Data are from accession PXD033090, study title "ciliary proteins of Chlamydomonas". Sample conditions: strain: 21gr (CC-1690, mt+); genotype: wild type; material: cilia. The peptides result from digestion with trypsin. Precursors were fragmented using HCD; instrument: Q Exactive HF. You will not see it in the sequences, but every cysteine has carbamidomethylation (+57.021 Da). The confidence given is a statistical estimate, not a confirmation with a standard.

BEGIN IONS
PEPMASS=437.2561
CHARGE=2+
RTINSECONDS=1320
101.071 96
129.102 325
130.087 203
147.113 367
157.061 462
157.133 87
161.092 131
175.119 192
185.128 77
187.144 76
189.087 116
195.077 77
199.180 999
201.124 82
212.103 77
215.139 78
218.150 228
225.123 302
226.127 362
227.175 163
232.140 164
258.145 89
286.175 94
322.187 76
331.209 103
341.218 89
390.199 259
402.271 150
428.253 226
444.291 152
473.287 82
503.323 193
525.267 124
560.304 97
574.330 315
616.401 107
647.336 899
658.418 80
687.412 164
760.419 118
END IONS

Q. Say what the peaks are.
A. 129.102 (y1-H2O) | 130.087 (y1-NH3) | 147.113 (y1) | 199.180 (a2) | 201.124 (int IS) | 227.175 (b2) | 258.145 (y2-H2O) | 390.199 (y4) | 428.253 (precursor-H2O++) | 560.304 (y6) | 647.336 (y7) | 760.419 (y8)

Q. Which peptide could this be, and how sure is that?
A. LISGLGGEK, 99%